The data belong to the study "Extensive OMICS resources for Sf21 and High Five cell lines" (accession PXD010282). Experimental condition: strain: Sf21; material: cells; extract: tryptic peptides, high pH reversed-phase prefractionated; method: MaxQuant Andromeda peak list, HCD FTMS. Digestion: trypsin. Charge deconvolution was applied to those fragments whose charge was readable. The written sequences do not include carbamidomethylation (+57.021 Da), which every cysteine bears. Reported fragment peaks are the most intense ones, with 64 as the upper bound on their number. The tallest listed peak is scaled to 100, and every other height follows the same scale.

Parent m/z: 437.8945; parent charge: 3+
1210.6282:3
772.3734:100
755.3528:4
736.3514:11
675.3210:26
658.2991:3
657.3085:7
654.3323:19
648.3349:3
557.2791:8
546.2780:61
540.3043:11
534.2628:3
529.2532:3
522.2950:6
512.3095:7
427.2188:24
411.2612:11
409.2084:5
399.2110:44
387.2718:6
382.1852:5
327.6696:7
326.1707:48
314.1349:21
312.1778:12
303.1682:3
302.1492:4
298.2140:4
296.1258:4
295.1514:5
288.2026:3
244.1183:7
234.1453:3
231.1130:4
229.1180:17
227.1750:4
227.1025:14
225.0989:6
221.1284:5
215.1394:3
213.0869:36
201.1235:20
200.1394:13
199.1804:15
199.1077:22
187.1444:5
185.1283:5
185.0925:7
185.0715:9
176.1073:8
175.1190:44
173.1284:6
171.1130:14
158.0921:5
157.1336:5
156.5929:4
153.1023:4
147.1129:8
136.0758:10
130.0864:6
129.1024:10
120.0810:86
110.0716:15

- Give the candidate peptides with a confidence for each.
  TPDLIPEFSHR
Conf.: 99%

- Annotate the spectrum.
  110.0716 = immonium H, 120.0810 = immonium F, 156.5929 = y2++, 158.0921 = y1-NH3+, 171.1130 = a2+, 175.1190 = y1+, 185.0925 = int PD-CO, 199.1077 = b2+, 199.1804 = int LI-CO, 201.1235 = int DL-CO, 213.0869 = int PD, 225.0989 = int SH, 227.1025 = int PE, 227.1750 = int LI, 229.1180 = int DL, 295.1514 = y2-NH3+, 296.1258 = b3-H2O+, 312.1778 = y2+, 314.1349 = b3+, 326.1707 = int PDL, 382.1852 = y3-NH3+, 399.2110 = y3+, 409.2084 = b4-H2O+, 427.2188 = b4+, 512.3095 = a5+, 522.2950 = b5-H2O+, 529.2532 = y4-NH3+, 540.3043 = b5+, 546.2780 = y4+, 657.3085 = y5-H2O+, 658.2991 = y5-NH3+, 675.3210 = y5+, 755.3528 = y6-NH3+, 772.3734 = y6+, 1210.6282 = y10+

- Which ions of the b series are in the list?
  b2, b3, b4 and b5.

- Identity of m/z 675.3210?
  m/z 675.3210 is labelled y5+, which refers to the last 5 residues (EFSHR), charge 1+.